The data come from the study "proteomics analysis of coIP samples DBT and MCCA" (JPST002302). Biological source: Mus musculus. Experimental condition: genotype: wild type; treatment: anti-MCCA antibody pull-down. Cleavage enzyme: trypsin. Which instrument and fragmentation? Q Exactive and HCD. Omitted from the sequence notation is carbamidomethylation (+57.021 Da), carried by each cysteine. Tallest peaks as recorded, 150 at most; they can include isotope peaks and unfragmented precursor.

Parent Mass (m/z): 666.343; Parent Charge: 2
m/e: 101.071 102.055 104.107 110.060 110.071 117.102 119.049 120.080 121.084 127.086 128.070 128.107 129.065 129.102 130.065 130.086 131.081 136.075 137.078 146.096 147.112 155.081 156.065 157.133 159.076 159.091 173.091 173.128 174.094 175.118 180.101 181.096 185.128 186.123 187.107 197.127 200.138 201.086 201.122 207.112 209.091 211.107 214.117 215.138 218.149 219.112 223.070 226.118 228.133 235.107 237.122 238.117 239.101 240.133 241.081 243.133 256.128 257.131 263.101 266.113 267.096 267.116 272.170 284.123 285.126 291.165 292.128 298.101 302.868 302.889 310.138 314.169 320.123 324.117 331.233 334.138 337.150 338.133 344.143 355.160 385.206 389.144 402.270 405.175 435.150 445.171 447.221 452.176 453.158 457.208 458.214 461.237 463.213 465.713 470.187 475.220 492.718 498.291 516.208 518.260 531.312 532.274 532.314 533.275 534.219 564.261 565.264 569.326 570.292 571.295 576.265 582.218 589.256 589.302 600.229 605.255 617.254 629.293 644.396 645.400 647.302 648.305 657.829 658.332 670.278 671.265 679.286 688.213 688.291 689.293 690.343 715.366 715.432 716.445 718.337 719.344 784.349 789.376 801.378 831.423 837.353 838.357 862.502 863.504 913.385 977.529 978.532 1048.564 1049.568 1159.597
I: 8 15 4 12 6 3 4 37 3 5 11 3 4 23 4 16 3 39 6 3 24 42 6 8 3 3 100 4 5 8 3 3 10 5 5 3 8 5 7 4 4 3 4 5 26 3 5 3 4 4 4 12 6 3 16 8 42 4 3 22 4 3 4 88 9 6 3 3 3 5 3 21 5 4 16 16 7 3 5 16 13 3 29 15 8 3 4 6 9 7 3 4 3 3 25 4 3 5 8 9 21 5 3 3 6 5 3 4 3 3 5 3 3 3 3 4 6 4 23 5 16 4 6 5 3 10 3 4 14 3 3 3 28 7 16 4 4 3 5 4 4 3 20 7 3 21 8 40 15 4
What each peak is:
ion	m/z
y_1	147.112
y_2	218.149
y_3	331.233
y_4	402.270
y_5	531.312
y_6	644.396
y_7	715.432
y_8	862.502
y_9	977.529
y_10	1048.564
b_1	156.065
b_2	284.123
b_3	355.160
b_4	470.187
b_5	617.254
b_6	688.291
b_7	801.378
y_1-H2O	129.102
y_1-NH3	130.086
y_2-H2O	200.138
y_2-NH3	201.122
y_11-NH3	1159.597
b_2-H2O	266.113
b_2-NH3	267.096
b_3-H2O	337.150
b_3-NH3	338.133
b_4-H2O	452.176
b_4-NH3	453.158
b_5-NH3	600.229
b_6-H2O	670.278
b_6-NH3	671.265
b_7-NH3	784.349
b_8-NH3	913.385
a_1	128.070
a_2	256.128
a_5	589.256
p-NH3 2+	657.829
internal AI-CO	157.133
internal EA-CO	173.091
internal AI	185.128
internal EA	201.086
internal IE-CO	215.138
internal FA	219.112
internal DF-CO	235.107
internal IE	243.133
internal DF	263.101
internal AIE	314.169
internal ADF	334.138
internal AIEA	385.206
internal ADFA	405.175
internal DFAI	447.221
internal FAIE	461.237
imm(Q)	101.071
imm(E)	102.055
imm(F)	120.080
imm(F) isotope	121.084
internal EA-CO isotope	174.094
a_2 isotope	257.131
b_2-H2O isotope	267.116
b_2 isotope	285.126
y_5 isotope	532.314
y_6 isotope	645.400
p-NH3 2+ isotope	658.332
b_6 isotope	689.293
y_8 isotope	863.504
y_9 isotope	978.532
y_10 isotope	1049.568
Shortlist:
#1 (+26.02)-EQADFAIEALAK: 45%
#2 (+26.02)-EQADFALEALAK: 45%
I/L variants: identical fragment masses.
Precursor neutral mass: 1330.671 Da